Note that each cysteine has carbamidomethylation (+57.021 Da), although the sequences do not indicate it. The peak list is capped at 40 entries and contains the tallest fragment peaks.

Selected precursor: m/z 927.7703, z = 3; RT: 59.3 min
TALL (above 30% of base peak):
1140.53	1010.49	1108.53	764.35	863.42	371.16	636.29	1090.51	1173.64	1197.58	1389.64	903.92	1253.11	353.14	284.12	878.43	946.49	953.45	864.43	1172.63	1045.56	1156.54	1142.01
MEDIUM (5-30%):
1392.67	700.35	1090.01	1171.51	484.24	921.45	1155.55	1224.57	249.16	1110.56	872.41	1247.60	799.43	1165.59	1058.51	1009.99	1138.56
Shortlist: not identified

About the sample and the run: The protein sample was treated with trypsin for digestion.